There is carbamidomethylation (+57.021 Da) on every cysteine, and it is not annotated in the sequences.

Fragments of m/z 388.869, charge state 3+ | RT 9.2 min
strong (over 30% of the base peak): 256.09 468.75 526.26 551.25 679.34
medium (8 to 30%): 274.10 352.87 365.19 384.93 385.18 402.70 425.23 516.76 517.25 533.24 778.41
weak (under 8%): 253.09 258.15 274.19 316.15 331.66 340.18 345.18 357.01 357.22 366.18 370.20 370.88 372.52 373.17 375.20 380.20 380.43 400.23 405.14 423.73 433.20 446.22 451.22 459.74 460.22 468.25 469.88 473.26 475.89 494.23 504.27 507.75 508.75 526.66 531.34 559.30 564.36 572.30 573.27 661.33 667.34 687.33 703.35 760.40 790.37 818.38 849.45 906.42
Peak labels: 365.19 y3 +MSK, 494.23 y4 +E, 551.25 y5 +G, 679.34 y6 +K, 340.18 y6^2, 778.41 y7 +V, 849.45 y8 +A, 425.23 y8^2, 468.75 y9^2 +S, 526.26 y10^2 +D, 316.15 b3 +IDS, 533.24 y5-H2O, 661.33 y6-H2O, 331.66 y6-NH3^2, 760.40 y7-H2O, 459.74 y9-H2O^2, 517.25 y10-H2O^2, 256.09 int DSA-H2O, 258.15 int SAV, 274.10 int DSA, 373.17 int DSAV, 405.14 int GEMS
Rank 1: IDSAVKGEMSK (0.99)
Modifications: none; Monoisotopic mass: 1163.5856 Da; Bond coverage: 8 of 10; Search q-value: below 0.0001; Observed mass: 1163.585 Da

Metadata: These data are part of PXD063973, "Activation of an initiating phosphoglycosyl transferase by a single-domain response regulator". Taxonomy: Myxococcus xanthus DK 1622. Proteolysis was carried out with trypsin. MS2 spectra: HCD, acquired on Orbitrap Exploris 480.